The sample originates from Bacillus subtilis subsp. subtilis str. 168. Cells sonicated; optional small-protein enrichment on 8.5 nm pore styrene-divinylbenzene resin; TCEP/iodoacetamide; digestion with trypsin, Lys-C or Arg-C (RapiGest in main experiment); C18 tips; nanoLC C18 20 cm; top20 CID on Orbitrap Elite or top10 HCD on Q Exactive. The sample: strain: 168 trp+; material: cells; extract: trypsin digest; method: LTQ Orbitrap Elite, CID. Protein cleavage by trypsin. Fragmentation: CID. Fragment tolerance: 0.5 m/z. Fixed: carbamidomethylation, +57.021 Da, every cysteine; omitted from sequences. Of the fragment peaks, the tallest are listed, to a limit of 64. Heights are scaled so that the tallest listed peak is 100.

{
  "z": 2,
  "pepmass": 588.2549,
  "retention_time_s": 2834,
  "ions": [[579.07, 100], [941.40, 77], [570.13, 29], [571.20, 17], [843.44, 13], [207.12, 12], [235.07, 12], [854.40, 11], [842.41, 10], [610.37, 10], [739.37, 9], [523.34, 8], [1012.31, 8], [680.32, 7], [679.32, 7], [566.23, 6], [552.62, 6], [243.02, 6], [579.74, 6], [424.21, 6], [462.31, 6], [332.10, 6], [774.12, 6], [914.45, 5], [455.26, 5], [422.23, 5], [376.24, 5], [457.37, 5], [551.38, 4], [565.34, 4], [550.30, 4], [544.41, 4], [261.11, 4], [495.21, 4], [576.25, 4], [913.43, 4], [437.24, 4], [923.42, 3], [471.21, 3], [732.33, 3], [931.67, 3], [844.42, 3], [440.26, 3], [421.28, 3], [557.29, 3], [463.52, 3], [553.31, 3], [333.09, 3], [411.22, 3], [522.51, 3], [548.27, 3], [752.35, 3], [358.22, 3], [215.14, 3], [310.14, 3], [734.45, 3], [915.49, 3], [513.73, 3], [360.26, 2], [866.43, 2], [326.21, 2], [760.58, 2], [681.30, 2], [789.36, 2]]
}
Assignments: 310.14 = y2+, 424.21 = y3+, 610.37 = y4+, 739.37 = y5+, 854.40 = y6+, 941.40 = y7+, 235.07 = b2+, 437.24 = b4+, 566.23 = b5+, 752.35 = b6+, 866.43 = b7+, 923.42 = y7-H2O+, 548.27 = b5-H2O+, 207.12 = a2+, 579.07 = precursor-H2O++
Top candidate: YASDEWNYK [99%]
Modifications: none; Theoretical neutral mass: 1174.4931 Da; Precursor mass error: +1.8 ppm; Intensity explained: 51%; Backbone bonds with an ion: 6 of 8; Organism: Bacillus subtilis; Precursor neutral mass: 1174.495 Da; Residues whose order the peaks leave open: Y1-A2, Y8-K9